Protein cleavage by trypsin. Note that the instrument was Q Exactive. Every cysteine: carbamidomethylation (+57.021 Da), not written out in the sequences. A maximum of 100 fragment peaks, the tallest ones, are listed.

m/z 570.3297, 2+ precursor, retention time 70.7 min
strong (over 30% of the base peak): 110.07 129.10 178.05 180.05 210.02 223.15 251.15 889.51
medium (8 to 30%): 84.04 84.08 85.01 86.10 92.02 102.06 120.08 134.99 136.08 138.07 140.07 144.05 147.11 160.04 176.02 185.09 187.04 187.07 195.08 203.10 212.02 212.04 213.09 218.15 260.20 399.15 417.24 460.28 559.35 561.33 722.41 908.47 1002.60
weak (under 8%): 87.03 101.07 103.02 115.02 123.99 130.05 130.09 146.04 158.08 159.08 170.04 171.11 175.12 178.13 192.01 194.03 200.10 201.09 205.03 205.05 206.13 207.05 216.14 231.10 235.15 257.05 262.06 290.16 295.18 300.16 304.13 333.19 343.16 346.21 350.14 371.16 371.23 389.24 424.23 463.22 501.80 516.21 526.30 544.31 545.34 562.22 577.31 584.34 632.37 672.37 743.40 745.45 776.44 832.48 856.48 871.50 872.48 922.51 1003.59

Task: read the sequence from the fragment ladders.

The precursor, m/z 570.3297 with charge state 2+, has neutral mass 1138.645 Da.

y series (read from the C-terminus; start 19.018, water plus a proton):
y1 147.11: +128.09 = K
y2 218.15: +71.04 = A
y3 346.21: +128.06 = Q
y4 417.24: +71.03 = A
y5 545.34: +128.10 = K
y6 632.37: +87.03 = S
y7 745.45: +113.08 = L/I
y8 832.48: +87.03 = S
y9 889.51: +57.03 = G
y10 1002.60: +113.09 = L/I
Taking the last y ion from MH+ leaves 137.05 = H

With a proton (1.007) as the starting point, the b ladder from the N-terminus reads:
b2 251.15: +250.14 = a gap consistent with H + L/I
b(n) 922.51: +671.36 = a stretch of undetermined residues
The last b ion falls 199.13 short of MH+ minus water, which corresponds to a gap consistent with A + K

This spectrum was matched to HIGSLSKAQAK, which has a computed mass of 1138.646 Da. Caveat: nothing in these steps tells L from I.

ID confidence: 0.99
Annotation: y_1 +K 147.11, y_2 +A 218.15, y_3 +Q 346.21, y_4 +A 417.24, y_5 +K 545.34, y_6 +S 632.37, y_7 +L 745.45, y_8 +S 832.48, y_9 +G 889.51, y_10 +I 1002.60, y_10^2+ 501.80, b_2 +HI 251.15, b_9 922.51, y_1-H2O 129.10, y_1-NH3 130.09, y_9-H2O 871.50, y_9-NH3 872.48, b_3-H2O 290.16, b_6-H2O 577.31, b_8-H2O 776.44, a_2 223.15, prec-H2O^2+ 561.33, internal IGSL 371.23, imm Q-NH3 84.04, imm K-NH3 84.08, imm L/I 86.10, imm Q 101.07, imm H 110.07
Probable co-eluting peptide: ETGEYVAELK (2+), giving b_2 231.10, y_2 260.20, y_3 389.24, y_4 460.28, y_5 559.35, y_6 722.41, y_8 908.47